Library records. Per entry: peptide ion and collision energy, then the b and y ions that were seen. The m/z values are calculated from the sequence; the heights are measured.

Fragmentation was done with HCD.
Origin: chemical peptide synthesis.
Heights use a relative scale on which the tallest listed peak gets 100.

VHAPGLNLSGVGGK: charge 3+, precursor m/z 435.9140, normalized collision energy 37
147.113 23 y1
180.616 1 y4^2
204.134 28 y2
237.135 68 b2
261.156 100 y3
308.172 78 b3
345.190 1 b7^2
360.224 19 y4
417.246 57 y5
462.246 58 b5
504.278 76 y6
535.304 1 y12^2
575.330 22 b6
617.362 15 y7
689.373 22 b7
731.405 4 y8
802.457 1 b8

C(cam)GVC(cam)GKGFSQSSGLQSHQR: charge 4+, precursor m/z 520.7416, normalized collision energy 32
175.119 57 y1
218.059 71 b2
219.114 50 y5^3
303.178 49 y2
317.128 49 b3
413.220 23 y7^2
440.236 51 y3
456.736 45 y8^2
500.252 61 y9^2
527.268 95 y4
588.613 85 y16^3
607.797 22 y11^2
640.643 17 y18^3
655.327 100 y5
709.842 16 y13^2
802.400 15 y15^2
825.433 44 y7
882.416 17 y16^2
912.465 17 y8

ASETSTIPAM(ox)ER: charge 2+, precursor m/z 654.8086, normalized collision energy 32
159.076 7 b2
175.119 3 y1
288.119 4 b3
304.162 2 y2
366.689 1 y6^2
389.167 9 b4
451.197 1 y3
476.199 1 b5
522.234 2 y4
577.246 1 b6
619.287 100 y5
619.290 100 y11^2
690.330 1 b7
732.371 13 y6
833.419 16 y7
920.451 16 y8
1021.498 9 y9
1150.541 1 y10
1237.573 1 y11

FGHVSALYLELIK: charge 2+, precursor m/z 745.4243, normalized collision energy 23
147.113 12 y1
260.197 9 y2
342.156 55 b3
373.281 8 y3
441.224 52 b4
502.324 6 y4
528.257 9 b5
559.287 9 b10^2
599.294 9 b6
615.408 5 y5
615.830 8 b11^2
643.379 100 y11^2
671.890 14 y12^2
712.378 10 b7
778.471 11 y6
875.441 5 b8
891.555 11 y7
962.592 14 y8
988.525 6 b9
1049.624 65 y9
1117.568 8 b10
1148.693 26 y10
1230.652 8 b11
1343.736 5 b12

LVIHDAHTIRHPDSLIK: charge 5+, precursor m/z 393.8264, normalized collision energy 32
147.113 92 y1
213.160 23 b2
232.155 3 b4^2
260.197 27 y2
334.191 4 b9^3
336.700 33 y6^2
373.281 3 y3
393.716 38 b7^2
439.586 5 y11^3
460.313 20 y4
463.265 6 y12^3
501.607 17 y13^3
502.604 4 b13^3
539.822 8 y9^2
547.294 100 y14^3
575.340 18 y5
584.988 12 y15^3
590.346 20 y10^2
658.875 6 y11^2
672.393 13 y6
694.394 15 y12^2
751.907 21 y13^2
753.402 4 b13^2
796.918 4 b14^2

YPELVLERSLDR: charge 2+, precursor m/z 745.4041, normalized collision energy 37
175.119 100 y1
261.123 21 b2
290.146 6 y2
390.166 31 b3
403.230 3 y3
444.749 3 y7^2
490.262 14 y4
494.283 6 y8^2
503.250 12 b4
550.825 36 y9^2
602.318 7 b5
615.346 6 y10^2
646.363 5 y5
663.872 49 y11^2
888.490 3 y7
987.558 3 y8
1000.546 3 b8
1087.578 2 b9
1229.685 3 y10
1315.689 34 b11

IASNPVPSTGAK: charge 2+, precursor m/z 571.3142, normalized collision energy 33
147.113 2 y1
185.128 44 b2
218.150 1 y2
272.160 10 b3
275.171 4 y3
280.656 3 y6^2
330.190 1 y7^2
376.219 5 y4
378.716 24 y8^2
386.203 6 b4
435.738 4 y9^2
463.251 3 y5
479.254 1 y10^2
483.256 1 b5
560.304 100 y6
582.325 1 b6
659.372 8 y7
756.425 61 y8
870.468 6 y9
957.500 14 y10
1028.537 6 y11